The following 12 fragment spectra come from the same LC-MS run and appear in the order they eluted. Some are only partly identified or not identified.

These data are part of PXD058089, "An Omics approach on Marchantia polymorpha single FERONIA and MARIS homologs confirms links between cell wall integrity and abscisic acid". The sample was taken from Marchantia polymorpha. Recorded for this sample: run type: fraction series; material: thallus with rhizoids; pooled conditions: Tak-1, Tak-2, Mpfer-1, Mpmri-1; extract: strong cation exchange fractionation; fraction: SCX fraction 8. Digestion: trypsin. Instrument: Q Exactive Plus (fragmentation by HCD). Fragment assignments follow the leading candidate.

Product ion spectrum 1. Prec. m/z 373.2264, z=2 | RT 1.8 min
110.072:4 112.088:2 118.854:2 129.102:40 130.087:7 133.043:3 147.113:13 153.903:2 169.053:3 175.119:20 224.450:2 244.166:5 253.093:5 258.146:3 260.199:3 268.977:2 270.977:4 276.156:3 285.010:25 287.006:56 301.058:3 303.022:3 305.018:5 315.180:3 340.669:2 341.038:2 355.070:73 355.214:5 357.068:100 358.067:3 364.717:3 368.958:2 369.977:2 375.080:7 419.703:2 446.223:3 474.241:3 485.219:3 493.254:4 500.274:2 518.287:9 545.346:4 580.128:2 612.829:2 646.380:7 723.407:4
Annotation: no assignments
Peptide candidates: unidentified

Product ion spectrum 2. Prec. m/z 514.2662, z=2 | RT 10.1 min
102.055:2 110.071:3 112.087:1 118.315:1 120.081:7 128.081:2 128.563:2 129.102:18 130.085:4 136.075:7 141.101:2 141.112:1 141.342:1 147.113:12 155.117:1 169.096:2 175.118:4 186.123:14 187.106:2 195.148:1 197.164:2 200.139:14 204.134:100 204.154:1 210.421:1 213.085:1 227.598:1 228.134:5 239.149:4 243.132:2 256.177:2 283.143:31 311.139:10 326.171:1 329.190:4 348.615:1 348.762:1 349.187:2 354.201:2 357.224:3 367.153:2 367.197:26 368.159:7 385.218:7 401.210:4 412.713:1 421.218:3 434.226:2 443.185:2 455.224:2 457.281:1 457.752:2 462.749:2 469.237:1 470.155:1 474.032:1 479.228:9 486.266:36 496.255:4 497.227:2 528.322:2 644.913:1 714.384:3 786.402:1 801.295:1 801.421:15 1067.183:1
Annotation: no assignments
Peptide candidates: none found

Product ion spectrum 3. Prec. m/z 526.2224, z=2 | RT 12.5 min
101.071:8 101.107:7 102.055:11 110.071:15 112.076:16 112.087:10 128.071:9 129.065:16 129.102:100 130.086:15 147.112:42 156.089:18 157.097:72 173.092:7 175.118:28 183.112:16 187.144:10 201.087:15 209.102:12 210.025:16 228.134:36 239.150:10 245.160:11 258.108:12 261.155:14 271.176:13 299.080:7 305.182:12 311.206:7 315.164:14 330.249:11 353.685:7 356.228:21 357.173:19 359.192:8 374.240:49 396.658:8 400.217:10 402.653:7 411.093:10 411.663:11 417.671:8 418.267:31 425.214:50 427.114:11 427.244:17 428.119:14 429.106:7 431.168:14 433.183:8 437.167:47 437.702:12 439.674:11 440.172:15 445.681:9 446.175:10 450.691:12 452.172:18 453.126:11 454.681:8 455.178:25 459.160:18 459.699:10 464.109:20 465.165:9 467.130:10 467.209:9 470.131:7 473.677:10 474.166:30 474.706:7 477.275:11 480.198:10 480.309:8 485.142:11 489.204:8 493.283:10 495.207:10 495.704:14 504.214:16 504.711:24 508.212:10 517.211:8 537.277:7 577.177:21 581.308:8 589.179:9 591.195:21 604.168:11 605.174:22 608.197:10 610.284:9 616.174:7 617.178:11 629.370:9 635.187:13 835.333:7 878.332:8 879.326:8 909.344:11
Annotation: no assignments
Peptide candidates: unknown

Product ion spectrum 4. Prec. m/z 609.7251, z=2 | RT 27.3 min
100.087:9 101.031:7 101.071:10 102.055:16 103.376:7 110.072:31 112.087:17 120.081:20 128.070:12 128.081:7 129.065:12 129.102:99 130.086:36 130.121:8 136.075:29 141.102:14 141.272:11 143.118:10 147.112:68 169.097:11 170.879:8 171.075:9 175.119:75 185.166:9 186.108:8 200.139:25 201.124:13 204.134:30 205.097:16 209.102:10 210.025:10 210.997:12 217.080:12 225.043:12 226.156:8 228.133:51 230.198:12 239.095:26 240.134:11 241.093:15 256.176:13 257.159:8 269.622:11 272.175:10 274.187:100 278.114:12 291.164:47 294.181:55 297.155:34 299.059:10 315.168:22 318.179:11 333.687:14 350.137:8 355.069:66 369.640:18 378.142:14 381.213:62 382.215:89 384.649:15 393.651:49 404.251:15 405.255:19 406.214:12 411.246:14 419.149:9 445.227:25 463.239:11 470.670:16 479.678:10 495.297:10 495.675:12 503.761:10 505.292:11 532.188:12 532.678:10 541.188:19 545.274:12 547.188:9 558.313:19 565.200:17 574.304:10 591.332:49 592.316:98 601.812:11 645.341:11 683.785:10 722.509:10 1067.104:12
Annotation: no assignments
Peptide candidates: not identified

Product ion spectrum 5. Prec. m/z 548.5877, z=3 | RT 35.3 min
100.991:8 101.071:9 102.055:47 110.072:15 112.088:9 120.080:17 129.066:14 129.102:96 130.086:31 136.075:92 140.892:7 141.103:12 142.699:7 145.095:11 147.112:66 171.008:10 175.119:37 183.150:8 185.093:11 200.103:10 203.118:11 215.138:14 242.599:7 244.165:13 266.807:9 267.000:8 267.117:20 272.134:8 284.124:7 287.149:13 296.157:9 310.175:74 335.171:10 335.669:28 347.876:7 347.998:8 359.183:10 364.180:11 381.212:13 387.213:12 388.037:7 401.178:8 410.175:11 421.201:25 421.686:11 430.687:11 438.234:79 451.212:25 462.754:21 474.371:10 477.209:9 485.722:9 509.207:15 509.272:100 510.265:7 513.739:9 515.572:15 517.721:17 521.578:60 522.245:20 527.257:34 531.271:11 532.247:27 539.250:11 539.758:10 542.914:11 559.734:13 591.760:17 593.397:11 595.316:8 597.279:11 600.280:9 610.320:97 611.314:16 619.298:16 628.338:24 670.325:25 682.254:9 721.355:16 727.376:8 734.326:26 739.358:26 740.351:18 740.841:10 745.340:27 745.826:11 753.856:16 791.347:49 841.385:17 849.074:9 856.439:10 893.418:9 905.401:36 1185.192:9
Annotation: no assignments
Peptide candidates: unknown

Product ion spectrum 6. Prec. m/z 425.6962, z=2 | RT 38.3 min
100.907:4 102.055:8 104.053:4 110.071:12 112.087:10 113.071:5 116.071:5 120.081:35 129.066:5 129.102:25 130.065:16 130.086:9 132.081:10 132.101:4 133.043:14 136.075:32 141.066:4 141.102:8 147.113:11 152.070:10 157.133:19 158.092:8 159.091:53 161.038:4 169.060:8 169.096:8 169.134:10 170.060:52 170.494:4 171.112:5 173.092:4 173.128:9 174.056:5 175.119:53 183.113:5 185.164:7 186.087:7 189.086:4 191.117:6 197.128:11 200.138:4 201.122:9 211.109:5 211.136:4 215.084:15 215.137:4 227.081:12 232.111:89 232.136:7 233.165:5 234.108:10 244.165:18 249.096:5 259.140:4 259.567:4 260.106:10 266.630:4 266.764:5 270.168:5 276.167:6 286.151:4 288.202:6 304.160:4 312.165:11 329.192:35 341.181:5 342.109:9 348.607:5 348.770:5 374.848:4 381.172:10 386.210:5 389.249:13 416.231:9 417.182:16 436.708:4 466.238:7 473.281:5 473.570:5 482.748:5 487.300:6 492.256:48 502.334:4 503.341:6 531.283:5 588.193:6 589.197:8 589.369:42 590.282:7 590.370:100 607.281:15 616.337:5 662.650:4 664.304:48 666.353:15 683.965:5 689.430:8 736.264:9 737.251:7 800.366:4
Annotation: y1 (175.12), y3 (329.19), y4 (492.26), y5 (607.28), y6 (664.30), y1-NH3 (158.09), y3-NH3 (312.17), prec-NH3(2+) (417.18), Imm-R-NH3 (112.09), Imm-Y (136.08), Imm-W (159.09)
Peptide candidates: {"WGDYPGR": "confident, 98%"}
Monoisotopic mass: 849.3770 Da
Error: +1.1 ppm
Matched intensity: 26%

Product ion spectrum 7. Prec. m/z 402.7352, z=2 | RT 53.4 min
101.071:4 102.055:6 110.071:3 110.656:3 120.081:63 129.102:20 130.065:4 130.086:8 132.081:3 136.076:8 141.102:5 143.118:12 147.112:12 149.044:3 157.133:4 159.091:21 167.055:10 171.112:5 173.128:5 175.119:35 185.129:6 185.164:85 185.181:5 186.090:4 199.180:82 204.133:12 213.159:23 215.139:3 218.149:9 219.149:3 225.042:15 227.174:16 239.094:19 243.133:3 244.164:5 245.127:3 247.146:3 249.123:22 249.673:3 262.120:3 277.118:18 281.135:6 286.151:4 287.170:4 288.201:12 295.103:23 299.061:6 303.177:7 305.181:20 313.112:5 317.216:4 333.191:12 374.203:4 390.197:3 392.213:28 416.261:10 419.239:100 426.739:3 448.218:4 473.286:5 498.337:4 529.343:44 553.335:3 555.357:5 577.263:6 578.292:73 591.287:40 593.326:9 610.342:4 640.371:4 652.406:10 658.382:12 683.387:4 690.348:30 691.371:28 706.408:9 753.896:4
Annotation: y1 (147.11), y2 (204.13), y3 (305.18), y4 (392.21), y5 (578.29), y6 (691.37), b2 (227.17), y1-H2O (129.10), y1-NH3 (130.09), y3-H2O (287.17), y4-H2O (374.20), y5-NH3(2+) (281.14), a2 (199.18), Imm-W (159.09)
Peptide candidates: {"LLWSTGK": "confident, 98%"}
Monoisotopic mass: 803.4541 Da
Error: +2.1 ppm
Matched intensity: 30%

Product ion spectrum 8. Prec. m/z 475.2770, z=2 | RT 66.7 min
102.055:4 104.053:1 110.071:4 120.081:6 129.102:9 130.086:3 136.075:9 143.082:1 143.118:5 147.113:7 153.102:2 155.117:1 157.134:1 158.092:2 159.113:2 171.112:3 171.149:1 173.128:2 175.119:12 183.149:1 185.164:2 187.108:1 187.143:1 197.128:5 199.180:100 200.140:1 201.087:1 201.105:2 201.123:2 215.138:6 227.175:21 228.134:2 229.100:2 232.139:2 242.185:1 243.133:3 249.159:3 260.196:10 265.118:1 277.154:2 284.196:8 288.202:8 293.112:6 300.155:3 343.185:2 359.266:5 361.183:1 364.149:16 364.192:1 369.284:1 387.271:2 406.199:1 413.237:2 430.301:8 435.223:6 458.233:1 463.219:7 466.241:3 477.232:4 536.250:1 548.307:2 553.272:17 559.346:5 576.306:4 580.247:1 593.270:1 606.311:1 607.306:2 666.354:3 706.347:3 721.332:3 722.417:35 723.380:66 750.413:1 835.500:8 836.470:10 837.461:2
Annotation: y1 (175.12), y4 (466.24), y5 (553.27), y6 (666.35), y7 (723.38), b2 (227.18), b3 (284.20), y1-NH3 (158.09), y5-NH3 (536.25), y7-NH3 (706.35), a2 (199.18), IG-CO internal (143.12), IG internal (171.11), IS-CO internal (173.13), IS internal (201.12), Imm-F (120.08)
Peptide candidates: {"IIGISGSFR": "probable, 95%"}
Monoisotopic mass: 948.5393 Da
Error: +0.2 ppm
Matched intensity: 51%

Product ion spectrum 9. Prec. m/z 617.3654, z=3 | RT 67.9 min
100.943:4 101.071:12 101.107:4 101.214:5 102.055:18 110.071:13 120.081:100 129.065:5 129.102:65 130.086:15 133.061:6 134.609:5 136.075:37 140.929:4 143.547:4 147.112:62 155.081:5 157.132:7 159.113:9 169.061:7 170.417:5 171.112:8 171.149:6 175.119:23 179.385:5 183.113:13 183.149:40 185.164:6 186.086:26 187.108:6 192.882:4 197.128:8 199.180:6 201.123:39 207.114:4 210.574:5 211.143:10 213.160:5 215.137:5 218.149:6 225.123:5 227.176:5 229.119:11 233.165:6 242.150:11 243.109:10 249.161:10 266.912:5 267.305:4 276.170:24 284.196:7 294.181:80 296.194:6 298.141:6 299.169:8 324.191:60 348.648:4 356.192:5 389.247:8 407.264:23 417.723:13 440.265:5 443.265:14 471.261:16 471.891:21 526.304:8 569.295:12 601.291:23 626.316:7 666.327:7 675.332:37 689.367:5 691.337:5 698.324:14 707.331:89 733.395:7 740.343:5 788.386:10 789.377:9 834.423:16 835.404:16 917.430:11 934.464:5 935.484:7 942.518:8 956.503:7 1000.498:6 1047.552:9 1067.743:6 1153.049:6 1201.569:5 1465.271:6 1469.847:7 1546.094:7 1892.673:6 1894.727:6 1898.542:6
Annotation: no assignments
Peptide candidates: unassigned

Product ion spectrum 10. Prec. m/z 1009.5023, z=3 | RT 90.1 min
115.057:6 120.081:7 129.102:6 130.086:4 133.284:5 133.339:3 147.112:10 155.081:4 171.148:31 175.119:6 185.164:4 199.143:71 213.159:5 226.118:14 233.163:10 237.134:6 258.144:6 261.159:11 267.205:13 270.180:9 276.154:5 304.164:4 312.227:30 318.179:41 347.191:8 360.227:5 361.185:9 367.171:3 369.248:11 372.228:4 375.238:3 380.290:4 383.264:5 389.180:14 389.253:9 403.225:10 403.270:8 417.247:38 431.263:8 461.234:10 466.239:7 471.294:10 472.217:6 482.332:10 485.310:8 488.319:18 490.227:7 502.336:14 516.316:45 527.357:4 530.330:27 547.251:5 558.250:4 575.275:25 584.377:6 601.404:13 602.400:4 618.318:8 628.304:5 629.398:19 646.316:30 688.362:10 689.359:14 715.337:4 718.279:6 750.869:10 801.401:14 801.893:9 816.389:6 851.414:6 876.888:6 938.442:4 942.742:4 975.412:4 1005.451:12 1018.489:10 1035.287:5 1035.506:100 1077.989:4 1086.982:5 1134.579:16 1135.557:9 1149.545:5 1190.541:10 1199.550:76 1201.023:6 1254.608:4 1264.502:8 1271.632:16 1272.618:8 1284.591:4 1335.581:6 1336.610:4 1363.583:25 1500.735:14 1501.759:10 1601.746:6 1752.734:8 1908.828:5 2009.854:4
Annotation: no assignments
Peptide candidates: unassigned

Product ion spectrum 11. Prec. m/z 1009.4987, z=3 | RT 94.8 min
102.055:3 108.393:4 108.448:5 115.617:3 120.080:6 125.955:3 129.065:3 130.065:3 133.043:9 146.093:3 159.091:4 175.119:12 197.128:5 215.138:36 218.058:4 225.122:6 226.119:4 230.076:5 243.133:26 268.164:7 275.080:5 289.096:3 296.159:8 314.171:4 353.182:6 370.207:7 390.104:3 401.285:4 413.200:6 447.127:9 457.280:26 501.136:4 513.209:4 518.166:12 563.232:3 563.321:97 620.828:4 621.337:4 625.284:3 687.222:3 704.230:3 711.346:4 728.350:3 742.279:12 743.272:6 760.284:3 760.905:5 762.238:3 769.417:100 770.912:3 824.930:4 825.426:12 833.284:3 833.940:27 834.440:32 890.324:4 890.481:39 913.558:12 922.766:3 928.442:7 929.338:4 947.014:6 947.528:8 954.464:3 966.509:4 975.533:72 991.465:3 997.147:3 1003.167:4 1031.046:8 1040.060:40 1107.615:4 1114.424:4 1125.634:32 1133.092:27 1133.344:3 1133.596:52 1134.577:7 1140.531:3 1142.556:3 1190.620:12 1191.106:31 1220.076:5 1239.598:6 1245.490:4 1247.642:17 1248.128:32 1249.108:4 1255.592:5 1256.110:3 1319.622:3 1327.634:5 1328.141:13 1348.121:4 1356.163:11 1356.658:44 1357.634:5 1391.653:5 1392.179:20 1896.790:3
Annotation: no assignments
Peptide candidates: no peptide assigned

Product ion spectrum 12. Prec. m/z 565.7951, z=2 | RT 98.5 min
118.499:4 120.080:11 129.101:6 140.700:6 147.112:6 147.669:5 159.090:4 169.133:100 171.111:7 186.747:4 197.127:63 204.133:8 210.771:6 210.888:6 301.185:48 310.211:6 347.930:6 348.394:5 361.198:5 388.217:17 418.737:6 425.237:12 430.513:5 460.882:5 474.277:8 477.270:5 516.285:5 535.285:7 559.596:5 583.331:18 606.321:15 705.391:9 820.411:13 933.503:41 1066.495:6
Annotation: no assignments
Peptide candidates: unidentified